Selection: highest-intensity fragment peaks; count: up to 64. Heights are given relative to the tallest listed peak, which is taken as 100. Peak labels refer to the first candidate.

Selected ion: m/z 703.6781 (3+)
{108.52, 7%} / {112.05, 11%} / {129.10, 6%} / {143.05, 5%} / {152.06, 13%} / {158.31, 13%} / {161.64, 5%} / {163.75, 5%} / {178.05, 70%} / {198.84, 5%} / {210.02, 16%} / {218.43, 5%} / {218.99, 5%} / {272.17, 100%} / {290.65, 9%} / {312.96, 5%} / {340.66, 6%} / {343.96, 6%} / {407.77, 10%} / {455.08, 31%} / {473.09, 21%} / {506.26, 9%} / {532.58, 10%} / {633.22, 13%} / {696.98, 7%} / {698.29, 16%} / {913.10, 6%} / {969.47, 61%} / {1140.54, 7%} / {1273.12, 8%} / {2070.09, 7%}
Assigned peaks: 272.17 = y(2)+ | 969.47 = y(8)+ | 506.26 = b(9)++
What it could be:
  KLEQQQANAEPEEQVDPR (prob. 0.60)
Observed mass: 2108.012 Da

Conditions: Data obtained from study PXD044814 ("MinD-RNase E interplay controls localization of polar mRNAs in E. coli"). organism=Escherichia coli. Conditions of this sample: strain: chi1488 (minicell-producing); material: minicells (cell poles); extract: anti-GFP pull-down of MS2-GFP-bound RNA, on-bead tryptic digest. The peptides come from proteins digested with trypsin. Instrument: Q Exactive Plus. Note that fragments of known charge are reported as if singly charged.